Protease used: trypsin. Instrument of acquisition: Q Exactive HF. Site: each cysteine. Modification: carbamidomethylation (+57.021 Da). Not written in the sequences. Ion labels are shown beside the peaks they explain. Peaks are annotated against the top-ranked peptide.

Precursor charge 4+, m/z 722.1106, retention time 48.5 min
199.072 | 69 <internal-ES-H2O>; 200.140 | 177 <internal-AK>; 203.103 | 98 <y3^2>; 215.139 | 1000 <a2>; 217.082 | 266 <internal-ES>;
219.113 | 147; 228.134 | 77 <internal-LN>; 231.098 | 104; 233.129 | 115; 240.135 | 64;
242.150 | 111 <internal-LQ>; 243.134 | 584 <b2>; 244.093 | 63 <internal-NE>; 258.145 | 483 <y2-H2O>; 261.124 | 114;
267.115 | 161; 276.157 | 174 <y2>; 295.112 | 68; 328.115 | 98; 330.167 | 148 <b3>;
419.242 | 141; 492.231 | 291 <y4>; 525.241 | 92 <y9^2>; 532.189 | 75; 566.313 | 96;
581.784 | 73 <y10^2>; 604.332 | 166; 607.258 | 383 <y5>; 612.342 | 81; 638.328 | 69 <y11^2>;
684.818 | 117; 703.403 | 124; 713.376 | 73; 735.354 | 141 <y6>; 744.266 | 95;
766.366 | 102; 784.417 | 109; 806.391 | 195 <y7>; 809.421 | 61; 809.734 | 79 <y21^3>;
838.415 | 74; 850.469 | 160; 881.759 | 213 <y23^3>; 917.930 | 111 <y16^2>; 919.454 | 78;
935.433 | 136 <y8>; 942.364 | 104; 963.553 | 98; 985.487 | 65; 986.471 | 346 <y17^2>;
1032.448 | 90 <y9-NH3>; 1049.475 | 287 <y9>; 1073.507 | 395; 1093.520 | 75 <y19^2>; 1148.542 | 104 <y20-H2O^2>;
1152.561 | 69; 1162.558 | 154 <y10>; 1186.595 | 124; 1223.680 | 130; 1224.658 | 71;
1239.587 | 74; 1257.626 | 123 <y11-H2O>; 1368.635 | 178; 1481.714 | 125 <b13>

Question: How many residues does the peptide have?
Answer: 25 amino acid residues.

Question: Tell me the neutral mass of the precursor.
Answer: 2884.413 Da = 4 × (m/z − 1.00728).

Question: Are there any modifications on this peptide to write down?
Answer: Yes. On the peptide: deamidation on N21.

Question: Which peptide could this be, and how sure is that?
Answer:
#1 LESELQTLHSDLDELLNEAKN[Deamidated]SEEK: 0.98

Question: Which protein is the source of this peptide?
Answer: Myosin heavy chain isoform L (Mhc, A0A1B1NJ80, Locusta migratoria), residues 1737 to 1761; number of other genes with the same peptide: 1.

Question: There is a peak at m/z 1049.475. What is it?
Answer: Identity of m/z 1049.475: y9 - the last 9 residues (NEAKNSEEK), charge 1+.

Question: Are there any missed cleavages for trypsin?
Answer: Number missed: 1, directly after K20.

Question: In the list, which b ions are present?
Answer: b2, b3 and b13.